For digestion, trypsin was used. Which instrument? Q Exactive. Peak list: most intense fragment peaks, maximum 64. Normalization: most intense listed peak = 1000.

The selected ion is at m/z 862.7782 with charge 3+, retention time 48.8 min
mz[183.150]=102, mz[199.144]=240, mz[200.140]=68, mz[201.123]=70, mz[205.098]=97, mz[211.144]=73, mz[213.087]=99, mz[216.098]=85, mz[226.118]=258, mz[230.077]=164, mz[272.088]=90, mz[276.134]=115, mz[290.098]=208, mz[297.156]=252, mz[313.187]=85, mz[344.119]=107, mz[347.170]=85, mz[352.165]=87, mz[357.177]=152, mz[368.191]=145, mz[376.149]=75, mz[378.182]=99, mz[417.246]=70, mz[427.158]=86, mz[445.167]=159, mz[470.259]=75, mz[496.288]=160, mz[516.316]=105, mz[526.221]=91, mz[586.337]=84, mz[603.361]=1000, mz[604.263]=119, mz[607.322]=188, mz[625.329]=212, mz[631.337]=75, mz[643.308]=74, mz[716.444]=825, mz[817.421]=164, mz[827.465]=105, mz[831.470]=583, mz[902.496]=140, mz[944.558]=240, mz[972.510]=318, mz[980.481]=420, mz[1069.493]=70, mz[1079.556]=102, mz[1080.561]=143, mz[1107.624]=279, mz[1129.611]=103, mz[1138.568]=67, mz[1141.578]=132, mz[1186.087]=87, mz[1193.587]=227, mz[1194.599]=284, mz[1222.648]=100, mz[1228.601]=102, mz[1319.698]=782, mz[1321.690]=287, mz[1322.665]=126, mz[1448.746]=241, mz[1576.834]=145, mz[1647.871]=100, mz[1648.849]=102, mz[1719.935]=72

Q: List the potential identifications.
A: VVNDNTPQAAKEPDYLDIPAFLR (secure)

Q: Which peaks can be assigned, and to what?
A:
- y5, 603.361
- y6, 716.444
- y11, 1319.698
- y7, 831.470
- y17^2, 972.510
- y21^2, 1194.599
- y9, 1107.624
- internal-PQ, 226.118
- internal-PQA, 297.156
- y12, 1448.746
- b2, 199.144
- y8, 944.558
- internal-PQAAKE, 625.329
- internal-ND, 230.077
- internal-PQAAK, 496.288
- internal-NDNT, 445.167
- y13, 1576.834
- internal-PQAA, 368.191
- internal-PDYLD, 604.263
- internal-NDN, 344.119
- internal-IP-CO, 183.150
- y10, 1222.648
- y14, 1647.871
- internal-PD, 213.087
- y21-NH3^2, 1186.087
- internal-NT, 216.098
- b3, 313.187
- y5-NH3, 586.337
- internal-PDY, 376.149
- b6, 643.308
- internal-IP, 211.144
- internal-AK, 200.140

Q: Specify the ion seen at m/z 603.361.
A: m/z: 603.361 | Ion: y5 | Description: the last 5 residues (PAFLR), charge 1+

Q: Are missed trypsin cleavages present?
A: Count: 1. Location: after K11.